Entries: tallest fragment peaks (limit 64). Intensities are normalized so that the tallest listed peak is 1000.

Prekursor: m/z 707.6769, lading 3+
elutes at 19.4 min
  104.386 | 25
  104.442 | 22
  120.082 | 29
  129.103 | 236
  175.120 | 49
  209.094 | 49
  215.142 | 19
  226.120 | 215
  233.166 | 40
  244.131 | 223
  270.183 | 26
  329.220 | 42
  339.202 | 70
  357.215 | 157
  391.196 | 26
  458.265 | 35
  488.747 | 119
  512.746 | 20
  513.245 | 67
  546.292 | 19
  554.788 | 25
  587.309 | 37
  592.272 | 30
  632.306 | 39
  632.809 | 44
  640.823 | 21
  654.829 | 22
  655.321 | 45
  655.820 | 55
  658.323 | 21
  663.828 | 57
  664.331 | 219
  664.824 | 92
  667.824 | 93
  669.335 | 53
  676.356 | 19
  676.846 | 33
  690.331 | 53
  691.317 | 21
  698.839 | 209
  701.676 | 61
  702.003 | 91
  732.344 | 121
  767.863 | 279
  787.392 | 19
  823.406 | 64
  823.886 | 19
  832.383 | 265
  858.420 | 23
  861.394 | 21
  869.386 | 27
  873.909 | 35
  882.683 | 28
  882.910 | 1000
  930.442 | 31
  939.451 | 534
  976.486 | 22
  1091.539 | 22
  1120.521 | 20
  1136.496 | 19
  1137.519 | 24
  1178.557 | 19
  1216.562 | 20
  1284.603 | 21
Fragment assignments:
m/z 175.120: y1 +R
m/z 391.196: y3 +SE
m/z 976.486: y8
m/z 488.747: y8 2+
m/z 632.306: y11 2+ +ATD
m/z 667.824: y12 2+ +A
m/z 732.344: y13 2+ +E
m/z 767.863: y14 2+ +A
m/z 832.383: y15 2+ +E
m/z 882.910: y16 2+ +T
m/z 939.451: y17 2+ +I
m/z 669.335: y18 3+ +K
m/z 244.131: b2 +DK
m/z 357.215: b3 +I
m/z 458.265: b4 +T
m/z 587.309: b5 +E
m/z 787.392: b7 +AE
m/z 858.420: b8 +A
m/z 873.909: y16-H2O 2+
m/z 930.442: y17-H2O 2+
m/z 226.120: b2-H2O
m/z 339.202: b3-H2O
m/z 329.220: a3
m/z 701.676: prec-H2O 3+
m/z 702.003: prec-NH3 3+
m/z 215.142: internal-IT
m/z 632.809: y11 2+ isotope
Best candidate: DKITEAEAATDTARQESER
How sure: 99%
PTMs: none
Calculated mass: 2119.9982 Da
Precursor mass error: +5.0 ppm
Share of listed intensity explained: 68%
Backbone bonds with an ion: 11 of 18
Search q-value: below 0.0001
From protein: Methyl-accepting chemotaxis protein (C3Y92_00165, A0A4P6HIY5)
Residues: 351-369
Precursor neutral mass: 2120.009 Da
Residues whose order the peaks leave open: A9-D11, T12-E16, S17-E18

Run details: Enzyme: trypsin. Peptides were fragmented with HCD and the spectra were recorded on Orbitrap Exploris 480.